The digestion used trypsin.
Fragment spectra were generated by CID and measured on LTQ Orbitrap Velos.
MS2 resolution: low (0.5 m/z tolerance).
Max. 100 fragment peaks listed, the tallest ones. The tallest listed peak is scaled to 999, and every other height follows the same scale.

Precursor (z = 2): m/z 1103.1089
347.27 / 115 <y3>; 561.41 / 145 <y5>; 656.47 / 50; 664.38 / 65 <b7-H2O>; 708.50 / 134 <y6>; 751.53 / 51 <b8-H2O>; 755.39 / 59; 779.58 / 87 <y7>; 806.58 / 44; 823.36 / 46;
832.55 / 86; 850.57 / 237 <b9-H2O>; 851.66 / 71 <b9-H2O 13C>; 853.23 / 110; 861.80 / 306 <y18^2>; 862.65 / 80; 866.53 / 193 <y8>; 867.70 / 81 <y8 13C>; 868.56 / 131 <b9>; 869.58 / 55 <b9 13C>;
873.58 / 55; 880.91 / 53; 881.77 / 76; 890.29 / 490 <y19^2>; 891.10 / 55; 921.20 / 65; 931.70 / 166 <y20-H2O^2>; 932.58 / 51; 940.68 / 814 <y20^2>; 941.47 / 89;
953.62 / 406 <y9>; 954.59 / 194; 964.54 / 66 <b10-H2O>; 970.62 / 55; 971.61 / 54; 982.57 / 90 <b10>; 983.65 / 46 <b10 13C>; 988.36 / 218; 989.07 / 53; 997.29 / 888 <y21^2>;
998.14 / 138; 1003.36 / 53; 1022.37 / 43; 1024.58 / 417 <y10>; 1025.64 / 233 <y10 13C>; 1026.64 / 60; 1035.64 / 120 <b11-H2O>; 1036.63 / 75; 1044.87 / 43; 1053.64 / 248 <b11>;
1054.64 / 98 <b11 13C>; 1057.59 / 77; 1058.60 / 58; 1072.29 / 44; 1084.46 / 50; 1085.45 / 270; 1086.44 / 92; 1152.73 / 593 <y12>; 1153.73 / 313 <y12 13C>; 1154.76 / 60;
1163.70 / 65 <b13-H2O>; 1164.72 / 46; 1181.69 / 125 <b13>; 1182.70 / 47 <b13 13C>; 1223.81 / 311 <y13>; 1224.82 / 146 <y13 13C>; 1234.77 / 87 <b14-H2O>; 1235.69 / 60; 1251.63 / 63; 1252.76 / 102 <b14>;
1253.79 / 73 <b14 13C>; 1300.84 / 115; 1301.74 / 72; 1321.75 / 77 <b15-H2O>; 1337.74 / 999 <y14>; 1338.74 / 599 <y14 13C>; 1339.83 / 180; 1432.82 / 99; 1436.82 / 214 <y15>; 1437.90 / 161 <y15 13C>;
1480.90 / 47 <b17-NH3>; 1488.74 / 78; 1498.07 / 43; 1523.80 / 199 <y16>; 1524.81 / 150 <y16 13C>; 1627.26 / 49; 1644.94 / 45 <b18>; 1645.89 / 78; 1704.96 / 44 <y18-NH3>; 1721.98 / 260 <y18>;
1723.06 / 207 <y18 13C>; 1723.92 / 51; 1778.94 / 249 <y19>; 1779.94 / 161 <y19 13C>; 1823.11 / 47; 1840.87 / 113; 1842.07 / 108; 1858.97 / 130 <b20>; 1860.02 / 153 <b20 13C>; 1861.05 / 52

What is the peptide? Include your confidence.
1) VILTGPTSVNAGAASSAFTISIK (99%)

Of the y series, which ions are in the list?
y3, y5, y6, y7, y8, y9, y10, y12, y13, y14, y15, y16, y18, y19, y20 and y21.

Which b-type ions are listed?
b9, b10, b11, b13, b14, b18 and b20.

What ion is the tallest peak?
The peak at m/z 1337.74 belongs to y14, i.e. the last 14 residues (NAGAASSAFTISIK), charge 1+.

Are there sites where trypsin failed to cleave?
Zero missed sites.